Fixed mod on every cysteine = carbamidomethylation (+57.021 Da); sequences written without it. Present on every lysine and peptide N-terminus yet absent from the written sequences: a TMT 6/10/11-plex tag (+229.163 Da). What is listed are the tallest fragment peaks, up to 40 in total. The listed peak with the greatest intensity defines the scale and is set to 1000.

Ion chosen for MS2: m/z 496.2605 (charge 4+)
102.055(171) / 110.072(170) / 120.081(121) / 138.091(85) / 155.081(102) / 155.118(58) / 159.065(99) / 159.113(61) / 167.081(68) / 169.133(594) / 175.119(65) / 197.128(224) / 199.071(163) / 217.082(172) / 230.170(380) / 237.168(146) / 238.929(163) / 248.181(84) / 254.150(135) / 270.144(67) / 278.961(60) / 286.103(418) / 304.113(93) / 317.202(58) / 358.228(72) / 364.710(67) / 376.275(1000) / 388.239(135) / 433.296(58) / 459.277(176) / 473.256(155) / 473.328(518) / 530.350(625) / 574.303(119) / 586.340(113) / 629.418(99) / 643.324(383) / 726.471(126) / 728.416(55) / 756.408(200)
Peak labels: y1 (376.28), y3 (530.35), VP-CO internal (169.13), y2 (473.33), SES-H2O internal (286.10), b5-H3PO4 (643.32), whole tag (230.17), VP internal (197.13), b6-H3PO4 (756.41), b3 (459.28), SE internal (217.08), imm E (102.06), SE-H2O internal (199.07), y2++ (237.17), b2 (388.24), PVG internal (254.15), y5 (726.47), b4 (574.30), GP internal (155.08), y4 (629.42), SES internal (304.11), b1 (317.20)
Putative peptide: SAADS(ph)ISESVPVGPK (likely) / SAADSISES(ph)VPVGPK (long shot) / SAADSIS(ph)ESVPVGPK (long shot)
Neutral mass: 1981.013 Da

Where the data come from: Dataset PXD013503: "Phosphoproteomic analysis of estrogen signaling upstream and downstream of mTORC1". Sample from Homo sapiens. The peptides were measured on Q Exactive.